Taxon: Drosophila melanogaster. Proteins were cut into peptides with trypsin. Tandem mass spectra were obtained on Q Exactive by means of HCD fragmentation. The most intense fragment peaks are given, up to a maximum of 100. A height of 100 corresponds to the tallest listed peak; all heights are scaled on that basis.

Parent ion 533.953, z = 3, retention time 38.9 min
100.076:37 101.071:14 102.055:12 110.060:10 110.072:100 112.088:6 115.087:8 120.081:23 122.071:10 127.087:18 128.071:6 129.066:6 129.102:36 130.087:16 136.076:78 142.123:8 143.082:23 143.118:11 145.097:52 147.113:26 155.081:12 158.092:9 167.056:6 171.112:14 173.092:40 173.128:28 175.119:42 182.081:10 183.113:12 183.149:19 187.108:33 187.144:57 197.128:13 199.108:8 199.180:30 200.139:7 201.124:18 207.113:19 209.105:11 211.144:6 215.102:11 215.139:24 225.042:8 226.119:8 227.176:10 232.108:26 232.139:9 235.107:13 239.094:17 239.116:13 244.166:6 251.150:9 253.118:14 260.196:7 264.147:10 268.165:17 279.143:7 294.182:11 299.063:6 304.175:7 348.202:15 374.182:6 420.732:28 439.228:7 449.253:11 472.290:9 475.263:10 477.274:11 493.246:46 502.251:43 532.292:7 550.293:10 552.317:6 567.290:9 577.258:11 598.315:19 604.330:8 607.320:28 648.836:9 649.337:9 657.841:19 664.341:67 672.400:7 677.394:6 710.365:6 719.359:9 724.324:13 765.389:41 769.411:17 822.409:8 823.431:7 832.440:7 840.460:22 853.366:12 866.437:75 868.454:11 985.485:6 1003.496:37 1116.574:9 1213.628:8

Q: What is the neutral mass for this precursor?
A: 1598.837 Da, where the mass equals 3 times (m/z − 1.00728).

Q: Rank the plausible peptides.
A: ATITPIHTTPSYAAR (prob. 99%)

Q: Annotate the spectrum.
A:
- Imm-H, 110.07
- Imm-R-NH3, 112.09
- int. AA-CO, 115.09
- Imm-Y, 136.08
- int. AA, 143.08
- a2, 145.10
- b2-H2O, 155.08
- y1-NH3, 158.09
- int. TP-CO, 171.11
- b2, 173.09
- y1, 175.12
- int. PI-CO, 183.15
- int. TI-CO, 187.14
- int. TI-H2O, 197.13
- int. TP, 199.11
- int. YA-CO, 207.11
- int. PI, 211.14
- int. TI, 215.14
- int. YA, 235.11
- int. HT, 239.12
- int. IH, 251.15
- b3-H2O, 268.17
- int. PIH, 348.20
- int. TPIH, 449.25
- y9-H2O^2, 493.25
- y9^2, 502.25
- y5, 567.29
- y11-H2O^2, 598.32
- y11^2, 607.32
- y12-H2O^2, 648.84
- y12-H2O^2 isotope, 649.34
- y12^2, 657.84
- y6, 664.34
- y7, 765.39
- y8, 866.44
- y9-H2O, 985.49
- y9, 1003.50
- y10, 1116.57
- y11, 1213.63

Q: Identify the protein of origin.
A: FI14740p (Ravus, Q9VFX8), residues 246 to 260.

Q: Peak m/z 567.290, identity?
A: Peak m/z 567.290 -> y5: the last 5 residues (SYAAR), charge 1+.

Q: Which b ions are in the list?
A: b2.

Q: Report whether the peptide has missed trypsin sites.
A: No missed cleavages.